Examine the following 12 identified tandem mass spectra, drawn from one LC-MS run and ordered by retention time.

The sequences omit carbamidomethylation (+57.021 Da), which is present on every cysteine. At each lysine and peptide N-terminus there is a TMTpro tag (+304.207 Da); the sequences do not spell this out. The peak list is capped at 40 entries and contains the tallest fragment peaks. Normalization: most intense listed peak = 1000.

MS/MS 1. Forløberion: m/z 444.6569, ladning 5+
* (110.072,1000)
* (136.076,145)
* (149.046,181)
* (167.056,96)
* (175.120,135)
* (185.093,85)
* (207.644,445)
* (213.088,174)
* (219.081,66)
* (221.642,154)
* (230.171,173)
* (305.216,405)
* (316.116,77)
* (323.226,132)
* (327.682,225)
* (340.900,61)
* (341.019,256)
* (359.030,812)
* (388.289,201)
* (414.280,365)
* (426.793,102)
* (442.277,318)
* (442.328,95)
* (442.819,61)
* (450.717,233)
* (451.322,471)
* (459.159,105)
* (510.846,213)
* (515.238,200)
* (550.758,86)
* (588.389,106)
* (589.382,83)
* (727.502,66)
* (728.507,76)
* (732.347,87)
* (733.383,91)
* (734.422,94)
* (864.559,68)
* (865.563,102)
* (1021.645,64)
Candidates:
#1 HPDMDEAVHKK (99%)
Modified residues: only the fixed ones | Chemical formula: C79[13C]21H162N20[15N]6O27S
Ions assigned:
- 110.072: H immonium
- 185.093: internal PD-CO
- 213.088: internal PD
- 221.642: b1++
- 305.216: cleaved tag
- 316.116: internal DEA
- 327.682: b3++
- 340.900: y3+++
- 414.280: a1
- 442.277: b1
- 450.717: b5++
- 451.322: y1
- 459.159: internal PDMD
- 510.846: y3++
- 515.238: b6++
- 550.758: b7++

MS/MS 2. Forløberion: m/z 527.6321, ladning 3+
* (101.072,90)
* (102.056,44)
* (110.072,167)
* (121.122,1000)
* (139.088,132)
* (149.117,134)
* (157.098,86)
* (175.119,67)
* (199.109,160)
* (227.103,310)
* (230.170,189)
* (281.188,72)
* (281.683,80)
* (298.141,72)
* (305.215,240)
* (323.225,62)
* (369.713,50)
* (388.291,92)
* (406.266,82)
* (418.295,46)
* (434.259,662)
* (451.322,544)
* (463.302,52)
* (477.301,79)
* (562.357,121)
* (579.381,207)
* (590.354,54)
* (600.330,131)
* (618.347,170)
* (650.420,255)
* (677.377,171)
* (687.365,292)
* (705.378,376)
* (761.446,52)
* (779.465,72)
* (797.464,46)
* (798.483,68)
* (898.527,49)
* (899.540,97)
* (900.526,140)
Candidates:
#1 EPSSPEAQK (99%)
Modified residues: only the fixed ones | Chemical formula: C56[13C]14H115N13[15N]4O23
Ions assigned:
- 101.072: Q immonium
- 102.056: E immonium
- 199.109: internal PE-CO
- 227.103: internal PE
- 281.683: y2-NH3++
- 298.141: internal PEA
- 305.215: cleaved tag
- 406.266: a1
- 434.259: b1
- 451.322: y1
- 562.357: y2-NH3
- 579.381: y2
- 590.354: a3
- 600.330: b3-H2O
- 618.347: b3
- 650.420: y3
- 687.365: b4-H2O
- 705.378: b4
- 761.446: y4-H2O
- 779.465: y4

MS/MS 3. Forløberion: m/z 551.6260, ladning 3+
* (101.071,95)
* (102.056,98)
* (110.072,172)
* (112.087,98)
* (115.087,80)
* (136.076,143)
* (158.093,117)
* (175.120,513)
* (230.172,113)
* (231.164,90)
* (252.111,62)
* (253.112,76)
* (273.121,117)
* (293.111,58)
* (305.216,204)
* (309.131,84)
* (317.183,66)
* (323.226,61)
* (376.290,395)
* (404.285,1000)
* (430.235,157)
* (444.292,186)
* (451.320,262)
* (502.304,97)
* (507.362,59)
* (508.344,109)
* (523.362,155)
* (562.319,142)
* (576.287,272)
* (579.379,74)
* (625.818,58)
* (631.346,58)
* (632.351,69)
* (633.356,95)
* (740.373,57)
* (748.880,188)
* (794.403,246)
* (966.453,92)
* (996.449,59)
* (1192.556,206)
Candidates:
#1 RPEGDYEVLDR (99%)
Modified residues: only the fixed ones | Chemical formula: C65[13C]7H114N18[15N]2O24
Ions assigned:
- 102.056: E immonium
- 112.087: R-NH3 immonium
- 136.076: Y immonium
- 158.093: y1-NH3
- 175.120: y1
- 231.164: b1++
- 273.121: y2-NH3
- 305.216: cleaved tag
- 430.235: b5++
- 502.304: y4
- 576.287: b7++
- 625.818: b8++
- 631.346: y5
- 794.403: y6
- 966.453: y8
- 1192.556: y10

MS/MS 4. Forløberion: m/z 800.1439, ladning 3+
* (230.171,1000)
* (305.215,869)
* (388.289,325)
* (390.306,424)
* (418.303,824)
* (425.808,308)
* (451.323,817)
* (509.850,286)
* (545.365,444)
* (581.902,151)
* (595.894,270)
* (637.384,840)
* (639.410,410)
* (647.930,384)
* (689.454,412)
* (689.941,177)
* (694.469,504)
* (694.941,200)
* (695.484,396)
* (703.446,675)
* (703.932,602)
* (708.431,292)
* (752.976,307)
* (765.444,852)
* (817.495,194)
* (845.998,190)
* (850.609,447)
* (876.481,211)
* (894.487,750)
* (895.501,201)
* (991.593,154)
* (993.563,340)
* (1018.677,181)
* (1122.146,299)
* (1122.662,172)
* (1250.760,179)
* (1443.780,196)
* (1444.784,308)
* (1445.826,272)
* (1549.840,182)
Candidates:
#1 IKPAATSQVEGAGEK (99%)
Modified residues: only the fixed ones | Chemical formula: C87[13C]21H183N21[15N]6O32
Ions assigned:
- 305.215: cleaved tag
- 390.306: a1
- 418.303: b1
- 425.808: b2++
- 451.323: y1
- 509.850: b4++
- 545.365: b5++
- 595.894: b6++
- 637.384: y3
- 639.410: b7++
- 703.446: b8++
- 708.431: y4
- 752.976: b9++
- 765.444: y5
- 817.495: b10++
- 845.998: b11++
- 850.609: b2
- 876.481: y6-H2O
- 894.487: y6
- 993.563: y7
- 1018.677: b4

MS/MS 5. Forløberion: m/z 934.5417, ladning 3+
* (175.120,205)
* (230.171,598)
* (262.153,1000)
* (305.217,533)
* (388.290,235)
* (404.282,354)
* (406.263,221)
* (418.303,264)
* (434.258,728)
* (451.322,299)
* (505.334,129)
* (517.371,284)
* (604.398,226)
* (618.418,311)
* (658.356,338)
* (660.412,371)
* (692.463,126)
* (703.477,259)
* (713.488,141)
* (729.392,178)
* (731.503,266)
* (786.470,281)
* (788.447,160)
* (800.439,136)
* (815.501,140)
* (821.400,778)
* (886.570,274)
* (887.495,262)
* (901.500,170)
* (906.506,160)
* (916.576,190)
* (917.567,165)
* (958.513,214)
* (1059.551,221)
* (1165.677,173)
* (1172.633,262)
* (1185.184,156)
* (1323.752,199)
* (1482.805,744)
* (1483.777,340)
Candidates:
#1 EPGSIVKPNVLTASAAPLADSR (99%)
Modified residues: only the fixed ones | Chemical formula: C111[13C]14H211N29[15N]4O38
Ions assigned:
- 175.120: y1
- 262.153: y2
- 305.217: cleaved tag
- 406.263: a1
- 434.258: b1
- 658.356: y6
- 660.412: b7++
- 729.392: y7
- 788.447: b5
- 800.439: y8
- 815.501: b10++
- 886.570: internal PGSIVK
- 958.513: y10
- 1059.551: y11
- 1172.633: y12
- 1482.805: y15

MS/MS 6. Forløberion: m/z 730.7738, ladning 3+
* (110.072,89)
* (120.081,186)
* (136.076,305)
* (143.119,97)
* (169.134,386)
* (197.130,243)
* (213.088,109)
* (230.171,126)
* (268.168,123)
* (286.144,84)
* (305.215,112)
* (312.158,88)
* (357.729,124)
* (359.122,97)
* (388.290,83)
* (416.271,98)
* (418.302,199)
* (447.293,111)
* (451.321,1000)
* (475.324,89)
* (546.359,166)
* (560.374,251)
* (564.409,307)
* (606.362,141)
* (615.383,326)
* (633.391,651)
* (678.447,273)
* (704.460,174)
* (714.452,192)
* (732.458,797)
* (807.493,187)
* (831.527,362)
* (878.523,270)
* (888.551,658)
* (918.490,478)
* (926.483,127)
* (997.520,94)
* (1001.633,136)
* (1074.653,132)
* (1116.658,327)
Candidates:
#1 LGASVVGIDPVAENIK (99%)
Modified residues: only the fixed ones | Chemical formula: C86[13C]14H170N20[15N]4O29
Ions assigned:
- 169.134: internal PV-CO
- 197.130: internal PV
- 213.088: internal DP
- 268.168: internal PVA
- 305.215: cleaved tag
- 312.158: internal DPV
- 418.302: b1
- 451.321: y1
- 475.324: b2
- 546.359: b3
- 564.409: y2
- 615.383: b4-H2O
- 633.391: b4
- 678.447: y3
- 704.460: a5
- 714.452: b5-H2O
- 732.458: b5
- 807.493: y4
- 831.527: b6
- 878.523: y5
- 888.551: b7
- 1001.633: b8
- 1074.653: y7
- 1116.658: b9

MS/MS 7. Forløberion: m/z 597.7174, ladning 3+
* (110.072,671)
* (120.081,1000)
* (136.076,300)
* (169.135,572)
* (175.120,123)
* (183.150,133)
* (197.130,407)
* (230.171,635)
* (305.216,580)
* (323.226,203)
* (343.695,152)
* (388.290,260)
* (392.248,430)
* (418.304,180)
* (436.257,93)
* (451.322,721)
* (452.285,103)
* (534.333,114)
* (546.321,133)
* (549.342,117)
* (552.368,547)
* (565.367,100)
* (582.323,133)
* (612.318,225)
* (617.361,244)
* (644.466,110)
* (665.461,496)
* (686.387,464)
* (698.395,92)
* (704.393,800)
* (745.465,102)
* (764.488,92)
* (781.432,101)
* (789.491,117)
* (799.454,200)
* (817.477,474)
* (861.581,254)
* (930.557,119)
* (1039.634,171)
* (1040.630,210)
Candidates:
#1 SPGASLLPVLTK (99%)
Modified residues: only the fixed ones | Chemical formula: C70[13C]14H145N15[15N]4O22
Ions assigned:
- 169.135: internal PV-CO
- 197.130: internal PV
- 305.216: cleaved tag
- 392.248: b1
- 451.322: y1
- 546.321: b3
- 552.368: y2
- 617.361: b4
- 665.461: y3
- 686.387: b5-H2O
- 704.393: b5
- 799.454: b6-H2O
- 817.477: b6
- 861.581: y5
- 930.557: b7

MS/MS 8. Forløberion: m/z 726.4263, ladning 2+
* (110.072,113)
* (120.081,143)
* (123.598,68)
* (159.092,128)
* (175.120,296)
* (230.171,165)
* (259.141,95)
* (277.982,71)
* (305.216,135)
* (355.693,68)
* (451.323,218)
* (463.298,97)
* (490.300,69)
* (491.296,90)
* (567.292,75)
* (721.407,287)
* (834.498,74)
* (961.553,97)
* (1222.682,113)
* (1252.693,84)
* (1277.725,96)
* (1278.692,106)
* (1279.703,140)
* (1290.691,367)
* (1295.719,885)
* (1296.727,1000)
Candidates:
#1 WMVIQTLTR (99%)
Modified residues: only the fixed ones | Chemical formula: C60[13C]7H111N15[15N]2O16S
Ions assigned:
- 159.092: W immonium
- 175.120: y1
- 259.141: y2-NH3
- 305.216: cleaved tag
- 463.298: a1
- 490.300: y4
- 491.296: b1
- 721.407: b3
- 834.498: b4
- 961.553: y8
- 1277.725: b8

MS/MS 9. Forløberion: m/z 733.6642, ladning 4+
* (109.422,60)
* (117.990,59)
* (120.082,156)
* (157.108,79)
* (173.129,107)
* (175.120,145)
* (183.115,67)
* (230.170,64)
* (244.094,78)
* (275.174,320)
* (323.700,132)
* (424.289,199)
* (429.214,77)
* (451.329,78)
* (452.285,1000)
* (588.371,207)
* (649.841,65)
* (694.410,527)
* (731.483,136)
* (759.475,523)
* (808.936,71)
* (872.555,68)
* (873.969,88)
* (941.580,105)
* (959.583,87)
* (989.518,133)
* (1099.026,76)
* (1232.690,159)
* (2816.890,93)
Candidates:
#1 FPPLISINENDPDLMNPIKR (90%)
Modified residues: only the fixed ones | Chemical formula: C120[13C]14H217N29[15N]4O37S
Ions assigned:
- 120.082: F immonium
- 157.108: y1-H2O
- 175.120: y1
- 244.094: internal NE
- 424.289: a1
- 452.285: b1
- 588.371: y7++
- 694.410: y9++
- 731.483: a4
- 759.475: b4
- 808.936: y11++
- 872.555: b5
- 941.580: b6-H2O
- 959.583: b6

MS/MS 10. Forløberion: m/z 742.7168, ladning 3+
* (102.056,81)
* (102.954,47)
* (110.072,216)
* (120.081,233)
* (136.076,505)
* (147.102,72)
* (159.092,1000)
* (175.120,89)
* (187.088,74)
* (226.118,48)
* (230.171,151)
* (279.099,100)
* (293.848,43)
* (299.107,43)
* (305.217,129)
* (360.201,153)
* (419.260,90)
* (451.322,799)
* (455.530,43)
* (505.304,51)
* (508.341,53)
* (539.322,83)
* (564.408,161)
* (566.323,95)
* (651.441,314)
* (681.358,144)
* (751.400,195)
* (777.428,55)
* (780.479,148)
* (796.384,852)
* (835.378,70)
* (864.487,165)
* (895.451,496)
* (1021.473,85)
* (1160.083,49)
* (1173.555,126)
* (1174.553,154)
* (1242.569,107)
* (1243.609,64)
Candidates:
#1 NFDDVYDSWESIK (99%)
Modified residues: only the fixed ones | Chemical formula: C89[13C]14H150N18[15N]4O32
Ions assigned:
- 102.056: E immonium
- 120.081: F immonium
- 136.076: Y immonium
- 159.092: W immonium
- 279.099: internal YD
- 305.217: cleaved tag
- 419.260: b1
- 451.322: y1
- 564.408: y2
- 566.323: b2
- 651.441: y3
- 681.358: b3
- 780.479: y4
- 796.384: b4
- 895.451: b5
- 1173.555: b7
- 1174.553: b7 isotope
- 1242.569: b8-H2O
Another precursor seems to contribute: FSPDLWGVSVCTVDGQR, 3+, precursor 743.04. Ions: y1 175.120, y3 360.201, b2 539.322, b4 751.400, y7 835.378, b5 864.487, y9 1021.473

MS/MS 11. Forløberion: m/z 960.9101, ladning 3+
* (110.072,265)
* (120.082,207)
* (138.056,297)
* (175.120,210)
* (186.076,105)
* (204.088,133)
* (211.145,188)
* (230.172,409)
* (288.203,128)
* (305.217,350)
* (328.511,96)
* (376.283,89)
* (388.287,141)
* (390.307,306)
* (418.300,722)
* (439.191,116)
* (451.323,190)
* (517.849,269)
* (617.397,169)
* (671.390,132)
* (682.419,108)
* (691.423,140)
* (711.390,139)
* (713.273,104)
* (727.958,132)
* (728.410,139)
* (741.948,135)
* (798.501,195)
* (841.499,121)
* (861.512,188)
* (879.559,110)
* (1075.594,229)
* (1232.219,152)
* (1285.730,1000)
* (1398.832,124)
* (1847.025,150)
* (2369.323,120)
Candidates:
#1 LPSKPYSTLPIFSLGPSALQR (90%)
Modified residues: only the fixed ones | Chemical formula: C122[13C]14H220N28[15N]4O35
Ions assigned:
- 120.082: F immonium
- 175.120: y1
- 211.145: internal LP
- 305.217: cleaved tag
- 390.307: a1
- 418.300: b1
- 517.849: b4++
- 617.397: internal PSK
- 671.390: y6
- 682.419: b7-H2O++
- 691.423: b7++
- 711.390: y7-NH3
- 728.410: y7
- 741.948: b8++
- 798.501: b9++
- 841.499: y8
- 1075.594: y10
- 1232.219: y20++
- 1285.730: y12
- 1398.832: y13
- 1847.025: y17

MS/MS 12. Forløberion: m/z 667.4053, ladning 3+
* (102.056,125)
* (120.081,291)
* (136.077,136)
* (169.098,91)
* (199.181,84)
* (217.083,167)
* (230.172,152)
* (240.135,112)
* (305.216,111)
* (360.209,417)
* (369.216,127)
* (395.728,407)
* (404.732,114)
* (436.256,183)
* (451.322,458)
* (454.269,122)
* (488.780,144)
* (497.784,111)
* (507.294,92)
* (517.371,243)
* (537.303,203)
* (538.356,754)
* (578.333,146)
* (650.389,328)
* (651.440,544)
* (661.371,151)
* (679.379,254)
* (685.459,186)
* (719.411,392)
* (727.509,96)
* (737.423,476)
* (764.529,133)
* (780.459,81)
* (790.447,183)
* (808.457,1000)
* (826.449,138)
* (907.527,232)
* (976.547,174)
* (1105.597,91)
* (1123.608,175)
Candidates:
#1 MTLSAVSELILSK (99%)
Modified residues: only the fixed ones | Chemical formula: C77[13C]14H160N16[15N]4O26S
Ions assigned:
- 102.056: E immonium
- 217.083: internal SE
- 305.216: cleaved tag
- 436.256: b1
- 451.322: y1
- 537.303: b2
- 538.356: y2
- 650.389: b3
- 651.440: y3
- 719.411: b4-H2O
- 737.423: b4
- 764.529: y4
- 790.447: b5-H2O
- 808.457: b5
- 907.527: b6
- 976.547: b7-H2O
- 1105.597: b8-H2O
- 1123.608: b8

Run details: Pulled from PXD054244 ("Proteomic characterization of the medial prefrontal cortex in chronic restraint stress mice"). Source organism: Mus musculus. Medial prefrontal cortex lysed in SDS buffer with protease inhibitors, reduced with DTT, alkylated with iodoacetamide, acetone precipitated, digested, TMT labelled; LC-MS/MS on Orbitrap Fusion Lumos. Conditions of this sample: material: medial prefrontal cortex. For digestion, trypsin was used. These spectra were measured on Orbitrap Fusion Lumos.